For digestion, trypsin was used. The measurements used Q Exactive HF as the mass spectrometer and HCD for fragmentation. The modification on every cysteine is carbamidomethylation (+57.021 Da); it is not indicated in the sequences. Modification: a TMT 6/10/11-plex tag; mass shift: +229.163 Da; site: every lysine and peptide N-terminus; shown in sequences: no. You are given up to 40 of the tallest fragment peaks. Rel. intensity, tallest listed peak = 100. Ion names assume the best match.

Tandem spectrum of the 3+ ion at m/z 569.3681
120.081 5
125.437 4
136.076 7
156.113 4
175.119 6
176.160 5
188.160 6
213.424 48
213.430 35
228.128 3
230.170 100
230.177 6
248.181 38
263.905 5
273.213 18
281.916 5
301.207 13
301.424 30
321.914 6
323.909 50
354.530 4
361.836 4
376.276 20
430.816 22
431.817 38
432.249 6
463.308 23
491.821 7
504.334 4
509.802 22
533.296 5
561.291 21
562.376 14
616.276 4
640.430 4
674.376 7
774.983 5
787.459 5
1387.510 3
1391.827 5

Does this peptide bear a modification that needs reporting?
No, nothing to report.

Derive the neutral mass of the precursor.
The calculation (m/z − 1.00728) × 3 returns 1705.082 Da.

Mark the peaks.
m/z 376.276: y1 +K
m/z 463.308: y2 +S
m/z 562.376: y3 +V
m/z 301.207: b1 +A
m/z 432.249: b2 +M
m/z 561.291: b3 +E
m/z 674.376: b4 +L
m/z 787.459: b5 +L
m/z 273.213: a1
m/z 533.296: a3
m/z 230.170: intact tag

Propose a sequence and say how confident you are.
AMELLKVSK
Chance of being right: 0.99

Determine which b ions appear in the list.
b1, b2, b3, b4 and b5.

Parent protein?
Large ribosomal subunit protein eL36 (Rpl36, P47964), residues 57 to 65.